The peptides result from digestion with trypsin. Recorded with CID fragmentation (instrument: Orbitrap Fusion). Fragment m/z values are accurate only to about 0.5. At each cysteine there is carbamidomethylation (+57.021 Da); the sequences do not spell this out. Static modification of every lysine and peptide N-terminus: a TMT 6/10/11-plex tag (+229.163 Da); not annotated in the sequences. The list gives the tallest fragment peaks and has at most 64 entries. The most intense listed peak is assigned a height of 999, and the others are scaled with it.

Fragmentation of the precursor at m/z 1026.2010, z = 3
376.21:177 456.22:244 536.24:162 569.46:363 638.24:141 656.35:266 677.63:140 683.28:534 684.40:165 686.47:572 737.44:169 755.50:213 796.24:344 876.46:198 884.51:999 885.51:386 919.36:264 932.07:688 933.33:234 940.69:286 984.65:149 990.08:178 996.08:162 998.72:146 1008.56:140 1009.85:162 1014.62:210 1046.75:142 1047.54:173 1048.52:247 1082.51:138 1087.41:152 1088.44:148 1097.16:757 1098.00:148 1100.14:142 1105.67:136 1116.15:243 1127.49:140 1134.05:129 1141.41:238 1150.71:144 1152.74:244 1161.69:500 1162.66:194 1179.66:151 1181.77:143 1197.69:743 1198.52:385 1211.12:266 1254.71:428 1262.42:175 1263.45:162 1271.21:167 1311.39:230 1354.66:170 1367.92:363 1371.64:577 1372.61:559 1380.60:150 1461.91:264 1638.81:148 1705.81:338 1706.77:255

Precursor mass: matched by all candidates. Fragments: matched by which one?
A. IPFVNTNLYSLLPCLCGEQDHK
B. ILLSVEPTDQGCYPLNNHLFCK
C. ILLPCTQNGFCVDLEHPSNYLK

B = ILLSVEPTDQGCYPLNNHLFCK. Number of matched b and y ions: 5 for A, 28 for B and 7 for C.

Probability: 99%
Annotation:
mz,ion
884.51,b6
1097.16,y16++
1197.69,b19++ or b9
1371.64,y9
686.47,y9++
1372.61,y9 13C
683.28,y3
1161.69,y17++
1254.71,y19++
885.51,b6 13C
569.46,b3
1367.92,y21++
796.24,y4
1705.81,b13
940.69,y13++
1211.12,y18++
656.35,b4
1706.77,b13 13C
1048.52,y15++
456.22,b2
1141.41,b18++
933.33,y5
1311.39,y20++
755.50,b5
876.46,y12++
376.21,y1
1047.54,y6
1354.66,y9-NH3
737.44,b5-H2O
1271.21,b20++
684.40,y3 13C
536.24,y2
1179.66,b9-H2O
1082.51,b8